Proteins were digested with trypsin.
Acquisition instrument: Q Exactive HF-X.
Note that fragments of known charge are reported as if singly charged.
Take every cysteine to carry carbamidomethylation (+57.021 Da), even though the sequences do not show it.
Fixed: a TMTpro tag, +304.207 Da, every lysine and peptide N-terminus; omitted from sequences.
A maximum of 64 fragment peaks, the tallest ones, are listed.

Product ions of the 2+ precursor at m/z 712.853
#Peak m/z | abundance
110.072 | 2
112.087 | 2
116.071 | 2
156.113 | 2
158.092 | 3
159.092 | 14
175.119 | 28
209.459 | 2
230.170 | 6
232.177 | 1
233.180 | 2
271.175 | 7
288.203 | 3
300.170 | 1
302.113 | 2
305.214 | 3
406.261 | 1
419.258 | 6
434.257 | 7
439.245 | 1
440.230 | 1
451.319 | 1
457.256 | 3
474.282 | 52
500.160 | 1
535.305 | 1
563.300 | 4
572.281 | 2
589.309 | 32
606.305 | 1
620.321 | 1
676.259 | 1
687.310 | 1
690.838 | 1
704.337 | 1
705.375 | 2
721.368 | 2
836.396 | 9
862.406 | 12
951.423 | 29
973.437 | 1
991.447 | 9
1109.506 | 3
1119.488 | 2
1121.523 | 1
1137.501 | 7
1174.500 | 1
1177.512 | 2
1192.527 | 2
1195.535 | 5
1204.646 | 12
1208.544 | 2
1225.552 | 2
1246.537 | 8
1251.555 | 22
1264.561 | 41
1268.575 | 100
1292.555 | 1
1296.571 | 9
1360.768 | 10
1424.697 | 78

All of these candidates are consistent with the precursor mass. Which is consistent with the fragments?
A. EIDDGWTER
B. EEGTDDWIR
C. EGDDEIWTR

Best fit: B
Compare the matched b and y ions: 4 for A, 14 for B and 4 for C.

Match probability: 99%
Fragment ions: [(175.119, "y1"), (288.203, "y2"), (474.282, "y3"), (589.309, "y4"), (704.337, "y5"), (862.406, "y7"), (991.447, "y8"), (434.257, "b1"), (563.300, "b2"), (620.321, "b3"), (721.368, "b4"), (836.396, "b5"), (951.423, "b6"), (1137.501, "b7"), (158.092, "y1-NH3"), (271.175, "y2-NH3"), (457.256, "y3-NH3"), (572.281, "y4-NH3"), (687.310, "y5-NH3"), (973.437, "y8-H2O"), (1119.488, "b7-H2O"), (406.261, "a1"), (535.305, "a2"), (1109.506, "a7"), (1424.697, "p"), (300.170, "int WI"), (302.113, "int DW"), (112.087, "imm R-NH3"), (159.092, "imm W"), (305.214, "whole tag")]